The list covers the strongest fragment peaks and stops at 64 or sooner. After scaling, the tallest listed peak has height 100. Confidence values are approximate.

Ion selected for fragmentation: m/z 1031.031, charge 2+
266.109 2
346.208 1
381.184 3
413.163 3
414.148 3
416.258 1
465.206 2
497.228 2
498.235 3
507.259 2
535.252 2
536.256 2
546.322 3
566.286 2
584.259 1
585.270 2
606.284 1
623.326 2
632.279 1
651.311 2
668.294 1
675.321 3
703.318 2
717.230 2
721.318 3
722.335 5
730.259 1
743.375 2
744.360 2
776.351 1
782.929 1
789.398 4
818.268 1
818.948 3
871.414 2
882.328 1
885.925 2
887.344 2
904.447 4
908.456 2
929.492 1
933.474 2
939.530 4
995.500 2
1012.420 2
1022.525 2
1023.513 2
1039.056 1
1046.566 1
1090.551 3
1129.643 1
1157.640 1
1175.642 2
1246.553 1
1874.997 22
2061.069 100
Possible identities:
1. ADPAAASHPLLLN[Deamidated]GDATVAQK (more likely than not)
Fragment ions:
266.109 2 b3-H2O
346.208 1 y3
381.184 3 ?
413.163 3 ?
414.148 3 ?
416.258 1 ?
465.206 2 ?
497.228 2 b6
498.235 3 ?
507.259 2 ?
535.252 2 ?
536.256 2 ?
546.322 3 y5
566.286 2 ?
584.259 1 b7
585.270 2 ?
606.284 1 ?
623.326 2 ?
632.279 1 ?
651.311 2 ?
668.294 1 ?
675.321 3 ?
703.318 2 b8-H2O
717.230 2 ?
721.318 3 b8
722.335 5 ?
730.259 1 ?
743.375 2 ?
744.360 2 ?
776.351 1 ?
782.929 1 y15²⁺
789.398 4 y8
818.268 1 ?
818.948 3 ?
871.414 2 ?
882.328 1 ?
885.925 2 ?
887.344 2 ?
904.447 4 y9
908.456 2 ?
929.492 1 y19-NH3²⁺
933.474 2 ?
939.530 4 ?
995.500 2 y20²⁺
1012.420 2 ?
1022.525 2 parent-NH3²⁺
1023.513 2 ?
1039.056 1 ?
1046.566 1 ?
1090.551 3 ?
1129.643 1 ?
1157.640 1 b12
1175.642 2 ?
1246.553 1 ?
1874.997 22 y19
2061.069 100 ?

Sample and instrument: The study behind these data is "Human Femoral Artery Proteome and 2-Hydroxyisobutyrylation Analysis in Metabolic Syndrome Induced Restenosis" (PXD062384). This sample is of Homo sapiens origin. Digestion: trypsin. The mass spectrometer used for acquisition was timsTOF Pro. Multiply charged fragments may be listed at their singly charged m/z, since the data were charge-deconvoluted.